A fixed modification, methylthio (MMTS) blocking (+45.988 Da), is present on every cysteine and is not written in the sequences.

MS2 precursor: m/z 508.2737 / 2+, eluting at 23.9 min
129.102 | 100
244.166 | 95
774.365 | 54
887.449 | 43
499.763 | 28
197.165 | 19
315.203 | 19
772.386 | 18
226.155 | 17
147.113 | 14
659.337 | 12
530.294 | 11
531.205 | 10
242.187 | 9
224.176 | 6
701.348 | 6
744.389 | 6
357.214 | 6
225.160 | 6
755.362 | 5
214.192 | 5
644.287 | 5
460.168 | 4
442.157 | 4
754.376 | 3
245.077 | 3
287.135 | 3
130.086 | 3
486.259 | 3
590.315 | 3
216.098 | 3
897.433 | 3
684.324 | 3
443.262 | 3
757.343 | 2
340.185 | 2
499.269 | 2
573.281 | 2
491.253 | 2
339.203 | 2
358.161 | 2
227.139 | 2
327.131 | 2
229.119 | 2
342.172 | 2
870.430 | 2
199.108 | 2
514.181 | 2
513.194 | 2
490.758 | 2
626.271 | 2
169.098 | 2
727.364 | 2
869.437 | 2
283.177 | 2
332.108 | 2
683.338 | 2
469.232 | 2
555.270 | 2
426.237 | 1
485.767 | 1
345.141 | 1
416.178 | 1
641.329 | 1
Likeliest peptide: KGAEEEKPK
Reliability: 0.98
PTMs: none
Elemental formula: C43H74N12O16
Monoisotopic mass: 1014.5346 Da
Share of listed intensity explained: 59%
Cleavages seen: 4 of 8
Peak annotations:
129.102 | 100 = y1-H2O
244.166 | 95 = y2
774.365 | 54 = ?
887.449 | 43 = y8
499.763 | 28 = p-NH3++
197.165 | 19 = ?
315.203 | 19 = ?
772.386 | 18 = b7
226.155 | 17 = y2-H2O
147.113 | 14 = y1
659.337 | 12 = ?
530.294 | 11 = ?
531.205 | 10 = ?
242.187 | 9 = ?
224.176 | 6 = ?
701.348 | 6 = ?
744.389 | 6 = a7
357.214 | 6 = ?
225.160 | 6 = ?
755.362 | 5 = b7-NH3
214.192 | 5 = ?
644.287 | 5 = b6
460.168 | 4 = ?
442.157 | 4 = ?
754.376 | 3 = b7-H2O
245.077 | 3 = ?
287.135 | 3 = ?
130.086 | 3 = y1-NH3
486.259 | 3 = ?
590.315 | 3 = ?
216.098 | 3 = ?
897.433 | 3 = ?
684.324 | 3 = ?
443.262 | 3 = ?
757.343 | 2 = ?
340.185 | 2 = ?
499.269 | 2 = p-H2O++
573.281 | 2 = ?
491.253 | 2 = ?
339.203 | 2 = ?
358.161 | 2 = ?
227.139 | 2 = y2-NH3
327.131 | 2 = ?
229.119 | 2 = ?
342.172 | 2 = ?
870.430 | 2 = y8-NH3
199.108 | 2 = ?
514.181 | 2 = ?
513.194 | 2 = ?
490.758 | 2 = ?
626.271 | 2 = ?
169.098 | 2 = b2-NH3
727.364 | 2 = ?
869.437 | 2 = b8
283.177 | 2 = ?
332.108 | 2 = ?
683.338 | 2 = ?
469.232 | 2 = ?
555.270 | 2 = ?
426.237 | 1 = ?
485.767 | 1 = ?
345.141 | 1 = ?
416.178 | 1 = ?
641.329 | 1 = ?
Likely co-fragmented peptide: KLNESQAPK (2+, m/z 507.78): 242.187: b2; 315.203: y3; 443.262: y4; 530.294: y5; 659.337: y6

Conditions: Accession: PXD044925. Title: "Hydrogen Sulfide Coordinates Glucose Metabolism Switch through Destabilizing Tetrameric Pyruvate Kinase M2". The sample was taken from Homo sapiens. Sample conditions: strain: MDA-MB-231; material: cell lysate; treatment: sodium hydrosulfide (NaHS); dose: 100 nM for 30 min; extract: anti-PKM2 immunoprecipitation. Cleavage enzyme: trypsin. Fragment ions were generated by HCD.